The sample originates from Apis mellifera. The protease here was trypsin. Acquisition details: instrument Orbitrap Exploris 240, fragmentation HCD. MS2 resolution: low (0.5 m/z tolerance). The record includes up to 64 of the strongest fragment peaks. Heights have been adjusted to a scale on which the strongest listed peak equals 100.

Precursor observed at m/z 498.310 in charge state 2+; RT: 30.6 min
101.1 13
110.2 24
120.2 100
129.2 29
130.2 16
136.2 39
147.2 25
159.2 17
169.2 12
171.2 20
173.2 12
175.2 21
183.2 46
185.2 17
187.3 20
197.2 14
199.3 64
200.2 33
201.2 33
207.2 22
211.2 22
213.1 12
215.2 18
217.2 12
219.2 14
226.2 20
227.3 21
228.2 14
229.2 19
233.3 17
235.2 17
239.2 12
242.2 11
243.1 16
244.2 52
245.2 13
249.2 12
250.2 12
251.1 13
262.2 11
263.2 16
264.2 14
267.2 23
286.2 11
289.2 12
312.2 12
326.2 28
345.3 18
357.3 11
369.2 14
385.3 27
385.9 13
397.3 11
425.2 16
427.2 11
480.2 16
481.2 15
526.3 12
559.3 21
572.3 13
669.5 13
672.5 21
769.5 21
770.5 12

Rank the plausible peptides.
1. LLPLDVTPK | 0.99

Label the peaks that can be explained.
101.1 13 unassigned
110.2 24 unassigned
120.2 100 unassigned
129.2 29 unassigned
130.2 16 unassigned
136.2 39 unassigned
147.2 25 y1
159.2 17 unassigned
169.2 12 unassigned
171.2 20 unassigned
173.2 12 unassigned
175.2 21 unassigned
183.2 46 unassigned
185.2 17 unassigned
187.3 20 unassigned
197.2 14 unassigned
199.3 64 a2
200.2 33 unassigned
201.2 33 unassigned
207.2 22 unassigned
211.2 22 unassigned
213.1 12 unassigned
215.2 18 unassigned
217.2 12 unassigned
219.2 14 unassigned
226.2 20 y2-H2O
227.3 21 b2
228.2 14 unassigned
229.2 19 unassigned
233.3 17 unassigned
235.2 17 unassigned
239.2 12 unassigned
242.2 11 unassigned
243.1 16 unassigned
244.2 52 y2
245.2 13 unassigned
249.2 12 unassigned
250.2 12 unassigned
251.1 13 unassigned
262.2 11 unassigned
263.2 16 unassigned
264.2 14 unassigned
267.2 23 unassigned
286.2 11 unassigned
289.2 12 unassigned
312.2 12 unassigned
326.2 28 unassigned
345.3 18 y3
357.3 11 unassigned
369.2 14 unassigned
385.3 27 unassigned
385.9 13 unassigned
397.3 11 unassigned
425.2 16 unassigned
427.2 11 unassigned
480.2 16 unassigned
481.2 15 unassigned
526.3 12 unassigned
559.3 21 y5
572.3 13 unassigned
669.5 13 unassigned
672.5 21 y6
769.5 21 y7
770.5 12 y7 iso1

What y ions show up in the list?
y1, y2, y3, y5, y6 and y7.

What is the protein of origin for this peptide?
GPI transamidase component PIG-S isoform X1 (LOC413664, A0A7M7MM16), residues 260 to 268.